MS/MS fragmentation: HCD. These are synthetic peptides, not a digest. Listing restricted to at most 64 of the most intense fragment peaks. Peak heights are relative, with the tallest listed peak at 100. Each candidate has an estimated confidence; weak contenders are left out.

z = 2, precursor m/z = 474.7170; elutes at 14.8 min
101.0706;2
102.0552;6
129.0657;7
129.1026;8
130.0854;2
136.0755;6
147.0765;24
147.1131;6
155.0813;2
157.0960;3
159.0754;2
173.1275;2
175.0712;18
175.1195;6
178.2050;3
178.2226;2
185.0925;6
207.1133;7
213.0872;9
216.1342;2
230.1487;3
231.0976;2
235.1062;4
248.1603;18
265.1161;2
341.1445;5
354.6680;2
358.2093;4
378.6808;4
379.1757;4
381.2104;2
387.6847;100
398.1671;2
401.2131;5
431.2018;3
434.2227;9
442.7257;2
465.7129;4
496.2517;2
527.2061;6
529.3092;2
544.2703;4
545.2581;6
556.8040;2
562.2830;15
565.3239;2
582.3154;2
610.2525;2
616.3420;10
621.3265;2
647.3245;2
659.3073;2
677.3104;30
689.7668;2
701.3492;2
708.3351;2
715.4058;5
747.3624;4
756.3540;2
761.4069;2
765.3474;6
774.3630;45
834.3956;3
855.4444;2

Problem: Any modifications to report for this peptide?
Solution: No reportable modification.

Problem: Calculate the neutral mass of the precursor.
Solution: Evaluating 2 × (m/z − 1.00728) gives 947.419 Da.

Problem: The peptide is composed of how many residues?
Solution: A total of 9 residues.

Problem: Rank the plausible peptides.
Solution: SSPDQGETK, 0.99

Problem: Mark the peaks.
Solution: 101.0706 immonium Q; 102.0552 immonium E; 129.1026 y1-H2O; 130.0854 y1-NH3; 147.0765 a2; 147.1131 y1; 157.0960 int(SP-CO); 175.0712 b2; 185.0925 int(SP); 213.0872 int(PD); 230.1487 y2-H2O; 231.0976 int(ET); 248.1603 y2; 341.1445 int(PDQ); 378.6808 y7-H2O^2+; 379.1757 y7-NH3^2+; 387.6847 y7^2+; 398.1671 int(PDQG); 431.2018 y8^2+; 434.2227 y4; 465.7129 prec-H2O^2+; 527.2061 int(PDQGE); 544.2703 y5-H2O; 545.2581 y5-NH3; 562.2830 y5; 677.3104 y6; 756.3540 y7-H2O; 774.3630 y7

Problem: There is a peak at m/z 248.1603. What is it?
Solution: The annotation at m/z 248.1603 is y2, which stands for the last 2 residues (TK), charge 1+.

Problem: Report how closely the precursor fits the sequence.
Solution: From the calculated m/z, 474.7171, an error of -0.2 ppm follows.

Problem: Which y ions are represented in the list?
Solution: y1, y2, y4, y5, y6, y7 and y8.